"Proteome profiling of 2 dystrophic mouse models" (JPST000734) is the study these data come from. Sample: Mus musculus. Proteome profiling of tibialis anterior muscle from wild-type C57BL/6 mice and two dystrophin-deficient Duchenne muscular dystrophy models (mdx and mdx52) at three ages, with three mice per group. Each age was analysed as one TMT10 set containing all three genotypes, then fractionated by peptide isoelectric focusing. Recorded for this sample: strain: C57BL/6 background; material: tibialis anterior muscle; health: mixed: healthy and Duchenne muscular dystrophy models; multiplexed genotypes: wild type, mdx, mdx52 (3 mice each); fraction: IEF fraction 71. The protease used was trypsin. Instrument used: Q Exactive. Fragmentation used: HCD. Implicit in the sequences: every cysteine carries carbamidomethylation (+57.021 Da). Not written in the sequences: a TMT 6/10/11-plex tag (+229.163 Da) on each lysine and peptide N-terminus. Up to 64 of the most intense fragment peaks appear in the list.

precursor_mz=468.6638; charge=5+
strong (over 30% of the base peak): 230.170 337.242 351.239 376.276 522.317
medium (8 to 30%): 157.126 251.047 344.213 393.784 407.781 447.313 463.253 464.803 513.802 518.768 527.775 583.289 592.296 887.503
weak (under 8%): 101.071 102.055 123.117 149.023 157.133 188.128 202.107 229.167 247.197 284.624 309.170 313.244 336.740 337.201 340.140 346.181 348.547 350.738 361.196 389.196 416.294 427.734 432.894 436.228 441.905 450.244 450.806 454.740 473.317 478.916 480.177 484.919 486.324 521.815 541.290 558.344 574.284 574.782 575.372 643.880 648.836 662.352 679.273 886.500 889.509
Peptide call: unknown